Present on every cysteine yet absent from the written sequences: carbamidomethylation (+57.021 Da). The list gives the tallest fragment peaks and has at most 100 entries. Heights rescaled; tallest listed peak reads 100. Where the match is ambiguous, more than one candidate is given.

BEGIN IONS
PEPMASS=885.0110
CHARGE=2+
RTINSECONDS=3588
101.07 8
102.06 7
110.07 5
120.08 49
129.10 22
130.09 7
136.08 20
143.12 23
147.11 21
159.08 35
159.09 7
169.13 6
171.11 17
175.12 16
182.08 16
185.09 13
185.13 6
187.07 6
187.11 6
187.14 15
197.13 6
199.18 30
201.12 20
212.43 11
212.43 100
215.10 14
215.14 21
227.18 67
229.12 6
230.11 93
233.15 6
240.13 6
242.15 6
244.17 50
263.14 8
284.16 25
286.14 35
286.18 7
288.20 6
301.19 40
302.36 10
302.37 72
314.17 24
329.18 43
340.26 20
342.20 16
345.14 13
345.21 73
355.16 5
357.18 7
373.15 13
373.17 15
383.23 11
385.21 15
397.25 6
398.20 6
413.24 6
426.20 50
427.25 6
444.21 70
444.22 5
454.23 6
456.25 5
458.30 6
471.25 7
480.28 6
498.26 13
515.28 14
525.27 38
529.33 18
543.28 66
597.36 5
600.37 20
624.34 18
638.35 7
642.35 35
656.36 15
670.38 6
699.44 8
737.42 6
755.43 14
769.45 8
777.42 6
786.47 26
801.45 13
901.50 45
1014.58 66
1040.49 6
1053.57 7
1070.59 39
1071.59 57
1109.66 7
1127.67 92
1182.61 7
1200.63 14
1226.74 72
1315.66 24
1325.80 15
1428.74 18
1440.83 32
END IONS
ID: SAAVDVVIIDSVAALTPK, probability 0.99
Modifications: none
Calculated mass: 1767.9982 Da
Bonds covered: 16 of 17
Taxon: Legionella pneumophila
Fragment assignments: 129.10 -> y1-H2O, 130.09 -> y1-NH3, 143.12 -> int AV-CO, 147.11 -> y1, 159.08 -> b2, 171.11 -> int AV, 185.13 -> int AL, 187.11 -> int SV, 187.14 -> int LT-CO, 197.13 -> int LT-H2O, 199.18 -> int II-CO, 201.12 -> int ID-CO, 215.10 -> int VD, 215.14 -> int LT, 227.18 -> int II, 229.12 -> int ID, 230.11 -> b3, 242.15 -> int AAV, 244.17 -> y2, 286.14 -> int AVD, 286.18 -> int ALT, 301.19 -> a4, 314.17 -> int VDV, 329.18 -> b4, 342.20 -> int IID, 345.21 -> y3, 357.18 -> int AAVD, 373.17 -> int DSVA, 383.23 -> int ALTP, 385.21 -> int AVDV, 413.24 -> int VDVV, 426.20 -> b5-H2O, 427.25 -> int DVVI, 444.21 -> b5, 458.30 -> y4, 515.28 -> a6, 525.27 -> b6-H2O, 529.33 -> y5, 543.28 -> b6, 600.37 -> y6, 624.34 -> b7-H2O, 642.35 -> b7, 699.44 -> y7, 737.42 -> b8-H2O, 755.43 -> b8, 769.45 -> y8-NH3, 786.47 -> y8, 901.50 -> y9, 1014.58 -> y10, 1109.66 -> y11-H2O, 1127.67 -> y11, 1226.74 -> y12, 1325.80 -> y13, 1440.83 -> y14

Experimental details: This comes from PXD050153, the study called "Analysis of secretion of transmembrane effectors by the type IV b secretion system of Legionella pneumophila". Source species: Legionella pneumophila. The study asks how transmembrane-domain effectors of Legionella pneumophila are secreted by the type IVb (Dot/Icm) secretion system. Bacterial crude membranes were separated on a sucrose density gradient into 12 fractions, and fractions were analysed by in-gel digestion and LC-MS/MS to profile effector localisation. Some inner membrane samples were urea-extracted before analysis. The peptides come from proteins digested with trypsin. Tandem mass spectra were obtained on Q Exactive by means of HCD fragmentation.